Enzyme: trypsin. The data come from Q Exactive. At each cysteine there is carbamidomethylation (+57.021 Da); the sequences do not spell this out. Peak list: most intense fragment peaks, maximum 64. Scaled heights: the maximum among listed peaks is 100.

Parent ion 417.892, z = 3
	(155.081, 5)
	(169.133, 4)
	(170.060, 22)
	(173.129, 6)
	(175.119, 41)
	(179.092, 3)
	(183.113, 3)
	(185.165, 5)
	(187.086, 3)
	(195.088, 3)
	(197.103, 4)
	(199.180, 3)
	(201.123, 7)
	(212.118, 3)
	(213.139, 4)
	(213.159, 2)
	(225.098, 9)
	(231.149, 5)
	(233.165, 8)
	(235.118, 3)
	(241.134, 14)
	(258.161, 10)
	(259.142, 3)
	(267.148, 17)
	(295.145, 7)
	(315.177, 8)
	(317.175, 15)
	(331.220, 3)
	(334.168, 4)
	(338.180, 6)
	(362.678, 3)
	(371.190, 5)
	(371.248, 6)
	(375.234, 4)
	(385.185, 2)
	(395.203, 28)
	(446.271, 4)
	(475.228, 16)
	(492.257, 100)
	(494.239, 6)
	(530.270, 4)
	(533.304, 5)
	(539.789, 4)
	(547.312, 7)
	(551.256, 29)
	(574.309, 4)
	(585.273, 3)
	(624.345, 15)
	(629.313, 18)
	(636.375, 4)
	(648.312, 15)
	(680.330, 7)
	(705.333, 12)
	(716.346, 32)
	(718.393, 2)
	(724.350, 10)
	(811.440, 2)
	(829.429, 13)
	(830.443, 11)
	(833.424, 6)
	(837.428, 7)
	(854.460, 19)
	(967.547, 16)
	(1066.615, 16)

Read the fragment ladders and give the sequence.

With a charge of 3+, the precursor at m/z 417.892 amounts to 1250.654 Da as a neutral molecule.

y series, reading in from the C-terminus, initial value water plus a proton (19.018):
y1 175.119: +156.101 = R
y2 338.180: +163.061 = Y
y3 395.203: +57.023 = G
y4 492.257: +97.054 = P
y5 629.313: +137.056 = H
y6 716.346: +87.033 = S
y7 829.429: +113.083 = L/I
Whole peptide (MH+) minus the last y ion: 422.23 = a gap of unknown composition

That gives (422.23 Da)LSHPGYR; these steps do not settle the rest. Leu and Ile weigh the same, so both are written L.

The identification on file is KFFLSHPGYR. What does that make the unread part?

422.23 = KFF (calculated 422.232)
Total: 1250.656 Da calculated, 1250.654 Da from the precursor.

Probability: 0.99
Fragment annotation:
- 175.119: y1+
- 338.180: y2+
- 395.203: y3+
- 492.257: y4+
- 629.313: y5+
- 716.346: y6+
- 829.429: y7+
- 475.228: y4-NH3+
- 258.161: b2-H2O+
- 259.142: b2-NH3+
- 530.270: b9-H2O++
- 155.081: int PG
- 173.129: int LS-CO
- 183.113: int LS-H2O
- 197.103: int SH-CO
- 201.123: int LS
- 225.098: int SH
- 235.118: int HP
- 267.148: int FF-CO
- 295.145: int FF